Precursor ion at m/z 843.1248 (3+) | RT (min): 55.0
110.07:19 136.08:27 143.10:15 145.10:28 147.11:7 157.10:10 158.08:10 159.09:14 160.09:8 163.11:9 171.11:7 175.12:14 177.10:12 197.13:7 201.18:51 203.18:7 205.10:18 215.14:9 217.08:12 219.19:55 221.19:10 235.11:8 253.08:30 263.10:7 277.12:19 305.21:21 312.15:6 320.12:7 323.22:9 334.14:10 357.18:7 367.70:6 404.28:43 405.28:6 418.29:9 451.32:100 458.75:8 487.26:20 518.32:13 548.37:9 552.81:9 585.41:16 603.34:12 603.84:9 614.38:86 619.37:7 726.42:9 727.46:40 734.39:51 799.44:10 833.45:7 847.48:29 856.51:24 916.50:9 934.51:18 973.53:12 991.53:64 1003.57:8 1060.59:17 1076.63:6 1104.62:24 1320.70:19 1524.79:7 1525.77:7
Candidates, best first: {"[+304.2054]-VNTDLSGITDFGFELYK[+304.2054]": "secure, 99%"}
Modifications: an iTRAQ 8-plex tag on the N-terminus and an iTRAQ 8-plex tag on K17 | Formula: C102[13C]14H179N25[15N]2O35 | Calculated monoisotopic mass: 2526.3467 Da | Share of listed intensity explained: 62% | Backbone bonds with an ion: 15 of 16 | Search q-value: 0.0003 | Stretches of unproven order: T9-D10
Peak annotations:
* 136.08 = Y immonium
* 171.11 = internal GI
* 177.10 = internal FG-CO
* 197.13 = internal IT-H2O
* 205.10 = internal FG
* 215.14 = internal IT
* 217.08 = internal TD
* 235.11 = internal DF-CO
* 263.10 = internal DF
* 277.12 = internal FE
* 305.21 = whole tag
* 320.12 = internal DFG
* 334.14 = internal GFE
* 404.28 = b1+
* 451.32 = y1+
* 518.32 = b2+
* 614.38 = y2+
* 619.37 = b3+
* 727.46 = y3+
* 734.39 = b4+
* 847.48 = b5+
* 856.51 = y4+
* 916.50 = b6-H2O+
* 934.51 = b6+
* 973.53 = b7-H2O+
* 991.53 = b7+
* 1003.57 = y5+
* 1060.59 = y6+
* 1076.63 = a8+
* 1104.62 = b8+
* 1320.70 = b10+
* 1524.79 = b12+

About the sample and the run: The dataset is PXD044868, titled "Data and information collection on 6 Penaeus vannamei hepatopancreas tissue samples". This one is from Penaeus vannamei. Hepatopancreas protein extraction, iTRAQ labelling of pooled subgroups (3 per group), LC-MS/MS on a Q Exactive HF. Experimental condition: material: hepatopancreas; treatment: white spot syndrome virus infection; time: 12 h post infection. Proteolytic enzyme: trypsin. Acquired on Q Exactive HF.